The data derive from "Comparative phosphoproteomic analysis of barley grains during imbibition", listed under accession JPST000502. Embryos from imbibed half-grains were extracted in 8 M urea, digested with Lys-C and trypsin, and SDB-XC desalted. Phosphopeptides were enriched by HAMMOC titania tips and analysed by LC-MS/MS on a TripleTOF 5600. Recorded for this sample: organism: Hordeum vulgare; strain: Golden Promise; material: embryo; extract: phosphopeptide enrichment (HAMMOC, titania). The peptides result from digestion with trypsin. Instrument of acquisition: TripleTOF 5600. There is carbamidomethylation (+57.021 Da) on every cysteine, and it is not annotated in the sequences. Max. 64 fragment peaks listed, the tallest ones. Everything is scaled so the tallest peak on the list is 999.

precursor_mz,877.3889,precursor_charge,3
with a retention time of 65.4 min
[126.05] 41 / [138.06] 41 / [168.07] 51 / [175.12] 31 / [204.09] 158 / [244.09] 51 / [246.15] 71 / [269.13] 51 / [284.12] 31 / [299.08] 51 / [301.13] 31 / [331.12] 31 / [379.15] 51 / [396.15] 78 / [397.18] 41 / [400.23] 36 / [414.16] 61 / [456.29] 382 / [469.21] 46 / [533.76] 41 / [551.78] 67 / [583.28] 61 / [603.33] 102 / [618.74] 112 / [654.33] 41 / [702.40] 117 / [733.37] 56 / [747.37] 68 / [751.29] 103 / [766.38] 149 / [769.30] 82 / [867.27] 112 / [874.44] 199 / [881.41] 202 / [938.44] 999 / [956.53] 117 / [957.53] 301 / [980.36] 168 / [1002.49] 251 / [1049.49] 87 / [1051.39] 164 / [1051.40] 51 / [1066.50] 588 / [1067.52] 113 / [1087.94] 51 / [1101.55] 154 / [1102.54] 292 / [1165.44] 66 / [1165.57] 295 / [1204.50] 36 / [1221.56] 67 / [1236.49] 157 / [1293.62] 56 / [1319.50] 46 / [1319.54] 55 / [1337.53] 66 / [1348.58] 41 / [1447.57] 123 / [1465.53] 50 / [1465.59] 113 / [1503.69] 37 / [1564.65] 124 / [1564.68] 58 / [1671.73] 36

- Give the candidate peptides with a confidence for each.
    AGDST[Phospho]PEELANATQVQGDYM[Oxidation]PIAR	95%

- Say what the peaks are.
  175.12 y1 +R, 246.15 y2 +A, 456.29 y4 +PI, 603.33 y5 +M[Oxidation], 766.38 y6 +Y, 881.41 y7 +D, 938.44 y8 +G, 1066.50 y9 +Q, 533.76 y9^2+, 1165.57 y10 +V, 583.28 y10^2+, 1293.62 y11 +Q, 733.37 y13^2+ +AT, 244.09 b3 +AGD, 331.12 b4 +S, 867.27 b8, 980.36 b9 +L, 1051.40 b10 +A, 1165.44 b11 +N, 1236.49 b12 +A, 1337.53 b13 +T, 1465.59 b14 +Q, 1564.65 b15 +V, 702.40 y6-64, 874.44 y8-64, 1049.49 y9-17, 1002.49 y18-18^2+, 414.16 b5-98, 769.30 b8-98, 1319.50 b13-18, 1447.57 b14-18

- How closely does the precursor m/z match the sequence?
  The mass error is +3.1 ppm, as the calculated m/z is 877.3862.

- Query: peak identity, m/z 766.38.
  What appears at m/z 766.38 is y6, namely the last 6 residues (YMPIAR), charge 1+.